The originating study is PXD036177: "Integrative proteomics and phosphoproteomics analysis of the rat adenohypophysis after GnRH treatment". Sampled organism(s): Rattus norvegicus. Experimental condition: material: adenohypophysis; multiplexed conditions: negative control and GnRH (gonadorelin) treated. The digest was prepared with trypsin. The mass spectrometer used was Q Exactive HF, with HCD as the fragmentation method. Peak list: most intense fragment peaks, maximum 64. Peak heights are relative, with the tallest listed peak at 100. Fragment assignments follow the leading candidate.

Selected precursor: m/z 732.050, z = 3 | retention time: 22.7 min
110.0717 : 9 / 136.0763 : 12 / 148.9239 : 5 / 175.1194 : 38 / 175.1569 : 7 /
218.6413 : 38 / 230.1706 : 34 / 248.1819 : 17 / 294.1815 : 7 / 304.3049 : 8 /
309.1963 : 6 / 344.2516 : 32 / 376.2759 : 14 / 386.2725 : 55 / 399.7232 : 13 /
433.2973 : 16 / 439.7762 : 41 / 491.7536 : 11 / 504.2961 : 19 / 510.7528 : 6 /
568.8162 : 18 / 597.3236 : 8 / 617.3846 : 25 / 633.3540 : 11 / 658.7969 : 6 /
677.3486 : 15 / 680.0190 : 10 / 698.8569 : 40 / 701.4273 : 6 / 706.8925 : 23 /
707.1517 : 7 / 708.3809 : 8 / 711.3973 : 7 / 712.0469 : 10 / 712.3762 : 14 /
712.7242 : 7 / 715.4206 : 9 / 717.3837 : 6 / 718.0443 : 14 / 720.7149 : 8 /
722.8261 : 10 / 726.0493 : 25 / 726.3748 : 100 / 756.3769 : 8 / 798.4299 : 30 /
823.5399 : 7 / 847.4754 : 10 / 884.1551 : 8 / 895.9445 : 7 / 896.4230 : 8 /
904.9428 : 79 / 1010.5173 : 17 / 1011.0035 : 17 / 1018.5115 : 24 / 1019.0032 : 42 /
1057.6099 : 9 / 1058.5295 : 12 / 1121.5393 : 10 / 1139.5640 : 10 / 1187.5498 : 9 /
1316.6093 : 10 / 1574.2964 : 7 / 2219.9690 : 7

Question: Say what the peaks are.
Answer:
* 175.1194 = y1
* 439.7762 = y5++
* 504.2961 = y6++
* 568.8162 = y7++
* 698.8569 = y9++
* 756.3769 = y10++
* 904.9428 = y13++
* 386.2725 = b1
* 798.4299 = b5
* 399.7232 = b5++
* 1058.5295 = b7
* 1187.5498 = b8
* 1316.6093 = b9
* 658.7969 = b9++
* 722.8261 = b10++
* 1010.5173 = b13++
* 895.9445 = y13-H2O++
* 896.4230 = y13-NH3++
* 726.0493 = parent-H2O+++
* 726.3748 = parent-NH3+++
* 230.1706 = intact tag

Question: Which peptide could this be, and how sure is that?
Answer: (+229.16)-RPAEDMEEEQAFK(+229.16)R, high, 99%

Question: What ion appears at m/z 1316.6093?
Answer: mz=1316.6093; ion=b9; description=the first 9 residues (RPAEDMEEE), charge 1+

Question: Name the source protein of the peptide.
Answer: Heterogeneous nuclear ribonucleoprotein K (Hnrnpk, P61980), residues 22 to 35 (shared; other genes: 3).

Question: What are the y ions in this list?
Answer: y1, y5, y6, y7, y9, y10 and y13.